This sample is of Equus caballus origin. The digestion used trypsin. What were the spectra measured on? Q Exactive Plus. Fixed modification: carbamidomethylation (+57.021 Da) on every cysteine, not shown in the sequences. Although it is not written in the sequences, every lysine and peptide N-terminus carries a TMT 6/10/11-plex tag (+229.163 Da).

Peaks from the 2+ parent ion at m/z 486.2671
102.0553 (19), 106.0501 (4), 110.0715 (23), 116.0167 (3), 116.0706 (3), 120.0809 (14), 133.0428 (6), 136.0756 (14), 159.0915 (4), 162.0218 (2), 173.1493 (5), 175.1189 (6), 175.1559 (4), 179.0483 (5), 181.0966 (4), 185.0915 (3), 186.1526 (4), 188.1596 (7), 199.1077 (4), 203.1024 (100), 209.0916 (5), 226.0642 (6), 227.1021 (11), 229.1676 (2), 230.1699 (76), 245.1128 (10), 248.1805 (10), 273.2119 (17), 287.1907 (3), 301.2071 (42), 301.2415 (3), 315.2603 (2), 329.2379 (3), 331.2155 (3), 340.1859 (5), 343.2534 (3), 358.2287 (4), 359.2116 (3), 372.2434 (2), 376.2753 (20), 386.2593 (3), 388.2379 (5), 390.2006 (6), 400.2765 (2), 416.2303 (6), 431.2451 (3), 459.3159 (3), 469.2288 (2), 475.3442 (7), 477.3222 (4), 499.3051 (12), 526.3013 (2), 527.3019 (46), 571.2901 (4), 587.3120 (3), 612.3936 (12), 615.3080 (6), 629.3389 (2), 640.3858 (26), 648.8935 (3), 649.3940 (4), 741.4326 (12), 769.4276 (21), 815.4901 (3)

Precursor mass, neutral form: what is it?
970.520 Da, i.e. (m/z − 1.00728) × 2.

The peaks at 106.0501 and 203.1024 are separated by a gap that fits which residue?
Observed 97.0523, residue mass 97.0528, matched to proline (P).

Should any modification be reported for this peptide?
None to report.

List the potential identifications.
APELEPS
Probability: 95%

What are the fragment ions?
106.0501 → y1
203.1024 → y2
301.2071 → b1
527.3019 → b3
640.3858 → b4
769.4276 → b5
185.0915 → y2-H2O
273.2119 → a1
499.3051 → a3
612.3936 → a4
741.4326 → a5
199.1077 → PE-CO internal
209.0916 → PE-H2O internal
227.1021 → PE internal
340.1859 → PEL internal
469.2288 → PELE internal
102.0553 → Imm-E
230.1699 → intact tag

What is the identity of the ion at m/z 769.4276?
That peak, m/z 769.4276, is b5: the first 5 residues (APELE), charge 1+.

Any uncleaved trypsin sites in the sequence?
No site was missed.